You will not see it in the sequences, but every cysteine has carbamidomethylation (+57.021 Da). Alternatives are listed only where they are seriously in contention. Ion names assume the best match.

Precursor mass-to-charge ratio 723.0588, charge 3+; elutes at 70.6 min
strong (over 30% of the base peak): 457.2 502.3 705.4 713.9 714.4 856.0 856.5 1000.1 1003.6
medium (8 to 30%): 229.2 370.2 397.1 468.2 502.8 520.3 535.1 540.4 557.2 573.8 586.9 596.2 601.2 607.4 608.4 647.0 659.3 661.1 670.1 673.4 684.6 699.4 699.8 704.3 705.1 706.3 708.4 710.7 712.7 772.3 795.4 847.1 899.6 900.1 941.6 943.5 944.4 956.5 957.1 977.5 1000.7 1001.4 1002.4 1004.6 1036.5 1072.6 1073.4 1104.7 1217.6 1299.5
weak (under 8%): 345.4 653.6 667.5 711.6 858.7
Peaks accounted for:
* 1003.6 = y(9)
* 856.0 = y(17)++
* 1000.1 = y(20)++
* 457.2 = b(5)
* 714.4 = y(14)-H2O++
* 705.4 = b(8)-NH3
* 502.3 = y(9)++
* 899.6 = y(18)++
* 468.2 = b(11)++
* 1004.6 = y(9) iso1
* 1036.5 = b(12)
* 573.8 = b(13)-H2O++
* 704.3 = b(8)-H2O
* 956.5 = y(19)++
* 772.3 = y(15)++
* 706.3 = b(8)-NH3 iso1
* 370.2 = b(4)
* 607.4 = b(7)-H2O
Sequence: APSNSPAPAAATKPPVYSSLLK [fairly high, 90%]
Mods: none
Molecular formula: C98H159N25O30
Calculated monoisotopic mass: 2166.1685 Da
Bonds covered: 8 of 21
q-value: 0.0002
From protein: Prenyltransferase (AB1Y20_017519, A0AB34JP90)
Location: 88-109
Neutral mass: 2166.155 Da
Stretches of unproven order: A1-P2, P6-A7, P8-A11, P14-K22

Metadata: Sample organism: Prymnesium parvum. Recorded for this sample: strain: 12B1; material: lyophilized cell pellet; extract: tryptic peptides (urea/SDS lysate). Proteolysis: trypsin. Acquisition: CID on Orbitrap Fusion. Fragment m/z values are accurate only to about 0.5.